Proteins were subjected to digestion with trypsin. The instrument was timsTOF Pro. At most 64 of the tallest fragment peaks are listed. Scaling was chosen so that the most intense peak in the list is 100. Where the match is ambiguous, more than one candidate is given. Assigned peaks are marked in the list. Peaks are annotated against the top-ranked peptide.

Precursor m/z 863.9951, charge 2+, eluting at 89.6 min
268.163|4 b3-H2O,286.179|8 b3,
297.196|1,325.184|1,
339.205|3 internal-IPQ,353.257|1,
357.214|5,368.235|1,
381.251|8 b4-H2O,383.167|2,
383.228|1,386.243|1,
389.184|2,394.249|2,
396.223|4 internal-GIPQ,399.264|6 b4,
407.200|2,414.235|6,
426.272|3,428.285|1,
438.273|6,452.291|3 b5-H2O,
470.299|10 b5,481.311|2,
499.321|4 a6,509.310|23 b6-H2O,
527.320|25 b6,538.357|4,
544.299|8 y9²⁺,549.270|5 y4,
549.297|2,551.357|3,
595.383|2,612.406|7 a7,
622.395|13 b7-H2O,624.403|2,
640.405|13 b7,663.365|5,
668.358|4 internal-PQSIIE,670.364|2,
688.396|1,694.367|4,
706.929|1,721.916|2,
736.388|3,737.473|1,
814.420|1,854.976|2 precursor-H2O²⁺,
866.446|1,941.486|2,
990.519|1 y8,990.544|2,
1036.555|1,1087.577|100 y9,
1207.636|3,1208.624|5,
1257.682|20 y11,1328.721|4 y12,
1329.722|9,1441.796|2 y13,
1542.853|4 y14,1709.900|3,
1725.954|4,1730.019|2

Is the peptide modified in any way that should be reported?
Reportable modification: yes; propionamide on C14.

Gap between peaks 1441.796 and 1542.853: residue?
It works out to 101.057, which fits threonine (T) (residue mass 101.048).

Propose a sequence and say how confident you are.
AITIAGIPQSIIEC(+71.04)VK (confidence 99%)

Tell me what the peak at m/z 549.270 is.
The identity of the m/z 549.270 peak is y4: the last 4 residues (ECVK), charge 1+.

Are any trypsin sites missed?
Zero missed sites.